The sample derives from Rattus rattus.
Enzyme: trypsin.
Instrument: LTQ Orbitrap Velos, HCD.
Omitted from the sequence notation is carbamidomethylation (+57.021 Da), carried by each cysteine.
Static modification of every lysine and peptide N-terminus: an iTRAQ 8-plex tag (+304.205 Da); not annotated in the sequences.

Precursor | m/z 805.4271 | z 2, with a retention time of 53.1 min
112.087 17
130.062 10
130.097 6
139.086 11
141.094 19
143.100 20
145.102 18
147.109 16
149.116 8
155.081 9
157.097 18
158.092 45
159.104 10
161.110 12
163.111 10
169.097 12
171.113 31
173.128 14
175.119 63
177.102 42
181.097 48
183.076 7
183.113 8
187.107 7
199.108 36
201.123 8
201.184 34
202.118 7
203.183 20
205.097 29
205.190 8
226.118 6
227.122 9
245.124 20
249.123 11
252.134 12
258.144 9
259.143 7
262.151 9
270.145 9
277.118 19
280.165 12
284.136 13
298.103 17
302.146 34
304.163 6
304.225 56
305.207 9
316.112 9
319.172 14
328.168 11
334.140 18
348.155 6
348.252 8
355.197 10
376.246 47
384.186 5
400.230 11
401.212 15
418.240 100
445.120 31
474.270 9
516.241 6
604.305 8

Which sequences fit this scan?
APTVGFEADVGSR (0.99)

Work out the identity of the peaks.
| m/z | ion |
|---|---|
| 418.240 | y4 |
| 175.119 | y1 |
| 376.246 | b1 |
| 158.092 | y1-NH3 |
| 302.146 | y3-NH3 |
| 245.124 | y2-NH3 |
| 334.140 | int GFE |
| 298.103 | int EAD-H2O |
| 112.087 | immonium R-NH3 |
| 401.212 | y4-NH3 |
| 319.172 | y3 |
| 400.230 | y4-H2O |
| 355.197 | int PTVG |
| 258.144 | int TVG |
| 305.207 | tag ion |
| 316.112 | int EAD |
| 262.151 | y2 |
| 604.305 | y6 |
| 348.252 | a1 |
| 348.155 | int FEA |
| 304.163 | int VGF |
| 516.241 | y5-NH3 |

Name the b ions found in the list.
b1.